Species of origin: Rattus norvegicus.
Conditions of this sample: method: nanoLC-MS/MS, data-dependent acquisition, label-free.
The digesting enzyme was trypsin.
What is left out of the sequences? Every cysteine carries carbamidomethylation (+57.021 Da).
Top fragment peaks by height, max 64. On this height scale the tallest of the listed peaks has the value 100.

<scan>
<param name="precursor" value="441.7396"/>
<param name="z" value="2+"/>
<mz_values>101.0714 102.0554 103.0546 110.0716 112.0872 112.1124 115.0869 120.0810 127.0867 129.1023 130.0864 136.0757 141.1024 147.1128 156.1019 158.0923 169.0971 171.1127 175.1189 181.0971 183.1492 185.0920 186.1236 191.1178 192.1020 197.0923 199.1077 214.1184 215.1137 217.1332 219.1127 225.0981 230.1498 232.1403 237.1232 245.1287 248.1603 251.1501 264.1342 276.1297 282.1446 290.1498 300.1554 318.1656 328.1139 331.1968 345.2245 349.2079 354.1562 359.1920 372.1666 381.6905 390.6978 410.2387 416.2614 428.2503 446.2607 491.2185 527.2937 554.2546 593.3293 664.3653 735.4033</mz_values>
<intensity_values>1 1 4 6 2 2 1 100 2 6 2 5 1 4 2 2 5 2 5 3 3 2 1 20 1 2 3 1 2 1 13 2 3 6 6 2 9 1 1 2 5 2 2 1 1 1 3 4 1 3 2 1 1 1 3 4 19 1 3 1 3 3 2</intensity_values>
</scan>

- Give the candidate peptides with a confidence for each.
  1. FAAFPTTK (confidence 0.99)

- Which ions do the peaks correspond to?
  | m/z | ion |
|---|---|
| 147.1128 | y1 |
| 248.1603 | y2 |
| 349.2079 | y3 |
| 446.2607 | y4 |
| 593.3293 | y5 |
| 664.3653 | y6 |
| 735.4033 | y7 |
| 219.1127 | b2 |
| 290.1498 | b3 |
| 129.1023 | y1-18 |
| 130.0864 | y1-17 |
| 230.1498 | y2-18 |
| 331.1968 | y3-18 |
| 428.2503 | y4-18 |
| 191.1178 | a2 |
| 171.1127 | int(PT-28) |
| 181.0971 | int(PT-18) |
| 199.1077 | int(PT) |
| 217.1332 | int(FP-28) |
| 245.1287 | int(FP) |
| 282.1446 | int(PTT-18) |
| 300.1554 | int(PTT) |
| 120.0810 | imm. F |

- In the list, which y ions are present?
  y1, y2, y3, y4, y5, y6 and y7.